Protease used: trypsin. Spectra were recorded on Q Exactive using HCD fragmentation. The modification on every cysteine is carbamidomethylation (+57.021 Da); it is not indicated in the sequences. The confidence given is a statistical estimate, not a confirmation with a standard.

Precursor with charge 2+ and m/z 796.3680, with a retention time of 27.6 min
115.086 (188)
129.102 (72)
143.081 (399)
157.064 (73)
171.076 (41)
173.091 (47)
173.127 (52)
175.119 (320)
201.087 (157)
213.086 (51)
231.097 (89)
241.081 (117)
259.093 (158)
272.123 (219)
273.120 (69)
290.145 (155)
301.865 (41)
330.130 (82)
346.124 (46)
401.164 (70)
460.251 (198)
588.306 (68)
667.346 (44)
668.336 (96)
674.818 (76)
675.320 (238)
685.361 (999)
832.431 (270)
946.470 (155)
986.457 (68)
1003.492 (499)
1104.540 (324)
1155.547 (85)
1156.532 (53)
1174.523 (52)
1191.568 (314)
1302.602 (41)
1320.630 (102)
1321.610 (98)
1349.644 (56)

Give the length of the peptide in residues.
Residue count: 15.

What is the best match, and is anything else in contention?
AAEESTGNFPQGLDR
Match confidence: 99%

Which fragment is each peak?
  115.086 a2
  143.081 b2
  173.091 internal AE-CO
  175.119 y1
  201.087 internal AE
  231.097 internal EE-CO
  241.081 internal EE-H2O
  259.093 internal EE
  272.123 b3
  273.120 y2-NH3
  290.145 y2
  330.130 internal AEE
  346.124 internal EES
  401.164 b4
  460.251 y4
  588.306 y5
  667.346 y6-H2O
  668.336 y6-NH3
  685.361 y6
  832.431 y7
  946.470 y8
  986.457 y9-NH3
  1003.492 y9
  1104.540 y10
  1191.568 y11
  1302.602 b13
  1320.630 y12

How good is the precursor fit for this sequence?
Since the calculated m/z is 796.3710, the error works out to -3.7 ppm.

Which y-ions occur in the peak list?
y1, y2, y4, y5, y6, y7, y8, y9, y10, y11 and y12.

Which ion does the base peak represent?
That peak, m/z 685.361, is y6: the last 6 residues (PQGLDR), charge 1+.